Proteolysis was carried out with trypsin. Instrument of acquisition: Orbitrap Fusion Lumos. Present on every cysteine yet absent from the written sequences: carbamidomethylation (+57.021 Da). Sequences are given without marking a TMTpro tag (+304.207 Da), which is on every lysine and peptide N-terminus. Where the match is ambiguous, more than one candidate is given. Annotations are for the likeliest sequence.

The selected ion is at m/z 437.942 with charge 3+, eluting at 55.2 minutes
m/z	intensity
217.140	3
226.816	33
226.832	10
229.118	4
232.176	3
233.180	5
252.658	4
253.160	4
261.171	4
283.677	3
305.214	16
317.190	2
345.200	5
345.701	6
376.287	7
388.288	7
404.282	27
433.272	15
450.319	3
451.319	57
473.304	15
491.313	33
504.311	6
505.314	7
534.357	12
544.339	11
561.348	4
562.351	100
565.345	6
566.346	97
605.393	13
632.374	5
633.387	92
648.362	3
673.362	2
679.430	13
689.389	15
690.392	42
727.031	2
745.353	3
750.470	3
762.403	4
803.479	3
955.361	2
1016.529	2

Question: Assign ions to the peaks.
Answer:
451.319: y1 +K
566.346: y2 +D
283.677: y2^2
679.430: y3 +L
750.470: y4 +A
404.282: b1 +V
491.313: b2 +S
562.351: b3 +A
633.387: b4 +A
473.304: b2-18
544.339: b3-18
376.287: a1
534.357: a3
605.393: a4
229.118: int(LD)
305.214: whole tag

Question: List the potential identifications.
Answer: VSAALDK [confident]

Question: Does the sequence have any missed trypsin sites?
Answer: No, none.